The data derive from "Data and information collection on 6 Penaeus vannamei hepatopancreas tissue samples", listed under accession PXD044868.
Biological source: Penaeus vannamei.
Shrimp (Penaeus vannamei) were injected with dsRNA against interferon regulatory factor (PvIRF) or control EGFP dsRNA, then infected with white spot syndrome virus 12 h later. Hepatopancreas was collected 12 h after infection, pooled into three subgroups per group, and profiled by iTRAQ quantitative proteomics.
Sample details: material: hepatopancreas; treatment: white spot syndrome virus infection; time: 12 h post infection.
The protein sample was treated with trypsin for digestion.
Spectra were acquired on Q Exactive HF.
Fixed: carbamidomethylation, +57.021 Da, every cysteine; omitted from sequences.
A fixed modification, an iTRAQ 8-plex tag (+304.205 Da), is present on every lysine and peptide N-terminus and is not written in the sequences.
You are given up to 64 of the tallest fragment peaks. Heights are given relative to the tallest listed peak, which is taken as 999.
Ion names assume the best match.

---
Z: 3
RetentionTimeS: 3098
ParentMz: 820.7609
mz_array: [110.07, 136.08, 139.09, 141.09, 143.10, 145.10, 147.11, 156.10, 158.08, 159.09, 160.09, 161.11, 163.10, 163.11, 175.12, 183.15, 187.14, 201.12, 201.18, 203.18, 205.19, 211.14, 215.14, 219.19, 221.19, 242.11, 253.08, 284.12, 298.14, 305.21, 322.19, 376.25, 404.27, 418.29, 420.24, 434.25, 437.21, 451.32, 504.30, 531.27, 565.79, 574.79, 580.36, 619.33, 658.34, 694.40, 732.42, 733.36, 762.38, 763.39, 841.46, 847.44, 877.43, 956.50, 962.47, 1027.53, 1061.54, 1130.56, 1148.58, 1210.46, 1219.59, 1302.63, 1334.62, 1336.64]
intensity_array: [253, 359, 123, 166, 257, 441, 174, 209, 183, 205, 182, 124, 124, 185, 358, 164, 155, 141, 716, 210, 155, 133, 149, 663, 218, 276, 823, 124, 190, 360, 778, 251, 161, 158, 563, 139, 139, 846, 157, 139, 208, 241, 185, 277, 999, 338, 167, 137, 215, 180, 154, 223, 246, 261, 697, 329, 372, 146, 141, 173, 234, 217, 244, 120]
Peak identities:
ion	m/z
y1	451.32
b6	962.47
b7	1061.54
cleaved tag	305.21
y3	694.40
y6	1027.53
b3	619.33
y5	956.50
b1	376.25
b9	1219.59
b5	847.44
b10-H2O	1302.63
y2	580.36
b4	732.42
b2	504.30
y4	841.46
b8-H2O	1130.56
b8	1148.58
Putative peptide: AQDLDDVSATLADFNEK - 99%
Elemental formula: C92[13C]14H170N26[15N]2O38
Mass error: -1.3 ppm
Matched intensity: 30%
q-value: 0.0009
Protein: Dystonin (C7M84_001424, A0A423TTR8)
Organism: Penaeus vannamei
Observed mass: 2459.261 Da
Order taken from the database: T10-L11